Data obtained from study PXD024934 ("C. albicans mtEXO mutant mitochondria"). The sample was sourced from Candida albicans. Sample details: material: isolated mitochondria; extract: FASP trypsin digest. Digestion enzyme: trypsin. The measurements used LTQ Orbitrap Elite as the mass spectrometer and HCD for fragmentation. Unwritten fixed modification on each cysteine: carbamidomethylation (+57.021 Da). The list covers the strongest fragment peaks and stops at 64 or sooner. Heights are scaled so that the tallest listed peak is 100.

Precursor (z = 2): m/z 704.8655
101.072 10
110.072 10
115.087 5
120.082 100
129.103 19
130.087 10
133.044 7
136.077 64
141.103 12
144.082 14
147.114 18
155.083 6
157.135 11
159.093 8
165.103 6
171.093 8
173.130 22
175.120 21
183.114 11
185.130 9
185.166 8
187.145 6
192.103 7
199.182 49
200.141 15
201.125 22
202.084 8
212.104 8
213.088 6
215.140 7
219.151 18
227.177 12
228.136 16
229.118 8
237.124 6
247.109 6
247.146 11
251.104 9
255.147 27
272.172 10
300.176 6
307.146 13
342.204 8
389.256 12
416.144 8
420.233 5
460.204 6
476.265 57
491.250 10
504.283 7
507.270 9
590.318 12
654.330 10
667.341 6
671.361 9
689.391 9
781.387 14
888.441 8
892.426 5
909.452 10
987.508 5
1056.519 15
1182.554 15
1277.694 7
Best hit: LIDANDIFSLCK (99%)
Modified residues: only the fixed ones
Elemental formula: C62H101N15O20S
Theoretical neutral mass: 1407.7068 Da
Precursor error: +6.8 ppm
Bond coverage: 6 of 11
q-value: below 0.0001
Protein match: Rho family guanine nucleotide exchange factor (ROM2, Q5AH90)
Location: 1043-1054
Protein's organism: Candida albicans
Neutral mass: 1407.716 Da
Residues the ladder does not order: A4-I7, F8-S9
Peaks accounted for: 120.082 -> imm(F), 129.103 -> y1-18, 130.087 -> y1-17, 133.044 -> imm(C(cam)), 147.114 -> y1, 199.182 -> a2, 227.177 -> b2, 307.146 -> y2, 342.204 -> b3, 416.144 -> internal-DAND, 420.233 -> y3, 654.330 -> y5, 1182.554 -> y10
Likely interfering peptide: NSDGTFGDYVFQNYDTIR/3 at m/z 704.65, with 175.120 -> y1, 202.084 -> b2, 389.256 -> y3, 504.283 -> y4, 667.341 -> y5, 781.387 -> y6, 909.452 -> y7, 1056.519 -> y8